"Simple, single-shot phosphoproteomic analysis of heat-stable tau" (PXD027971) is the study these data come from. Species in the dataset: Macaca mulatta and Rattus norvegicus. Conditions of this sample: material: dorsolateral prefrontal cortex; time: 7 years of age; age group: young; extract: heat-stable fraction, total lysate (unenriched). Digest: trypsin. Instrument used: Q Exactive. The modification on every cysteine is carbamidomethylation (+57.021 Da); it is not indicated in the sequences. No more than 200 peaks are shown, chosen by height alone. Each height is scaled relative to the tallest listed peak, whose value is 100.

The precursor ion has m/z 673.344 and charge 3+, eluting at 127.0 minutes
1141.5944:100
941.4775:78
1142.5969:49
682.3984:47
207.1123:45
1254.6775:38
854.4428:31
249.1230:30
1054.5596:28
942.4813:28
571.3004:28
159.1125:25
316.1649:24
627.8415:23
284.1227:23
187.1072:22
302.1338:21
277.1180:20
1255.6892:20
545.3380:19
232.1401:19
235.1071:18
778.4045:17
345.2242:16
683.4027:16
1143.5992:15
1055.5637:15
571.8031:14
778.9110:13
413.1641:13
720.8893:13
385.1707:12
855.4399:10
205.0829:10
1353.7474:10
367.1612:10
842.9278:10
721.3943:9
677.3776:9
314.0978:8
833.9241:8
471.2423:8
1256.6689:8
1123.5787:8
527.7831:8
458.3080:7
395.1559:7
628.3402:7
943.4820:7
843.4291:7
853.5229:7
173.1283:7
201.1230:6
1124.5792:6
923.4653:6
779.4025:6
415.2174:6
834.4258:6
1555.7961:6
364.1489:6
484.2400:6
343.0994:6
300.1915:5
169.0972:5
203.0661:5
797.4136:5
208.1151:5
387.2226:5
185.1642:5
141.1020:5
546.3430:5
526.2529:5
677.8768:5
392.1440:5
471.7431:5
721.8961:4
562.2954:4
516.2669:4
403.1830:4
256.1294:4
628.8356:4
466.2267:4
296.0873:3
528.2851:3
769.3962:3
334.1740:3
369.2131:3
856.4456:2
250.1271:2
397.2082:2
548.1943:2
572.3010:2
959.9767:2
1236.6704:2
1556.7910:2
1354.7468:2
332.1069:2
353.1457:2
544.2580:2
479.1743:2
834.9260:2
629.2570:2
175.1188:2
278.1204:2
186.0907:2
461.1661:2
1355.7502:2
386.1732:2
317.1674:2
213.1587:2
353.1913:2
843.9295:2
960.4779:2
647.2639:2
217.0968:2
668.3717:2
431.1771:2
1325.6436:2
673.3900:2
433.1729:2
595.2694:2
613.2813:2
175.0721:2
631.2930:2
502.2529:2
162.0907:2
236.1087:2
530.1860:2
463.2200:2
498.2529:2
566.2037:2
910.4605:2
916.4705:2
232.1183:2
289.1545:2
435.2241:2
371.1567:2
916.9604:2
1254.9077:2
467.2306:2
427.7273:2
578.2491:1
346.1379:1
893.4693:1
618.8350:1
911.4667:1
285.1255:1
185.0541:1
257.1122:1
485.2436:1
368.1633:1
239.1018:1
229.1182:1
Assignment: VSFEDSVISLSGDHSIIGR
Certainty: very strong
Share of listed intensity explained: 86% | Bonds covered: 17 of 18 | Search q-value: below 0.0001 | Observed mass: 2017.010 Da
Annotated peaks: 159.1125 -> a2, 169.0972 -> b2-H2O, 173.1283 -> int IS-CO, 175.0721 -> int DS-CO, 175.1188 -> y1, 185.0541 -> int DS-H2O, 185.1642 -> int VI-CO, 187.1072 -> b2, 201.1230 -> int IS, 203.0661 -> int DS, 207.1123 -> int SF-CO, 208.1151 -> int SF-CO isotope, 213.1587 -> int VI, 217.0968 -> int SF-H2O, 232.1401 -> y2, 235.1071 -> int SF, 236.1087 -> int SF isotope, 249.1230 -> int FE-CO, 250.1271 -> int FE-CO isotope, 277.1180 -> int FE, 278.1204 -> int FE isotope, 284.1227 -> int DSV-H2O, 285.1255 -> int DSV-H2O isotope, 300.1915 -> int SVI, 302.1338 -> int DSV, 314.0978 -> int EDS-H2O, 316.1649 -> b3-H2O, 317.1674 -> b3-H2O isotope, 332.1069 -> int EDS, 334.1740 -> b3, 345.2242 -> y3, 346.1379 -> int SFE-H2O, 364.1489 -> int SFE, 387.2226 -> int SVIS, 392.1440 -> int FED, 415.2174 -> int DSVI, 427.7273 -> y8++, 431.1771 -> int EDSV, 435.2241 -> a4, 458.3080 -> y4, 463.2200 -> b4, 471.2423 -> y9++, 471.7431 -> y9++ isotope, 479.1743 -> int SFED, 527.7831 -> y10++, 528.2851 -> y10++ isotope, 545.3380 -> y5, 546.3430 -> y5 isotope, 562.2954 -> y11-H2O++, 571.3004 -> y11++, 571.8031 -> y11++ isotope, 572.3010 -> y11++ 2nd isotope, 578.2491 -> b5, 618.8350 -> y12-H2O++, 627.8415 -> y12++, 628.3402 -> y12++ isotope, 647.2639 -> b6-H2O, 668.3717 -> y13-H2O++, 677.3776 -> y13++, 677.8768 -> y13++ isotope, 682.3984 -> y6, 683.4027 -> y6 isotope, 720.8893 -> y14++, 721.3943 -> y14++ isotope, 721.8961 -> y14++ 2nd isotope, 769.3962 -> y15-H2O++, 778.4045 -> y15++, 778.9110 -> y15++ isotope, 833.9241 -> y16-H2O++, 834.4258 -> y16-H2O++ isotope, 834.9260 -> y16-H2O++ 2nd isotope, 842.9278 -> y16++, 843.4291 -> y16++ isotope, 843.9295 -> y16++ 2nd isotope, 854.4428 -> y8, 855.4399 -> y8 isotope, 856.4456 -> y8 2nd isotope, 923.4653 -> y9-H2O, 941.4775 -> y9, 942.4813 -> y9 isotope, 943.4820 -> y9 2nd isotope, 959.9767 -> y18++, 960.4779 -> y18++ isotope, 1054.5596 -> y10, 1055.5637 -> y10 isotope, 1123.5787 -> y11-H2O, 1124.5792 -> y11-H2O isotope, 1141.5944 -> y11, 1142.5969 -> y11 isotope, 1143.5992 -> y11 2nd isotope, 1236.6704 -> y12-H2O, 1254.6775 -> y12, 1255.6892 -> y12 isotope, 1353.7474 -> y13, 1354.7468 -> y13 isotope, 1355.7502 -> y13 2nd isotope, 1555.7961 -> y15, 1556.7910 -> y15 isotope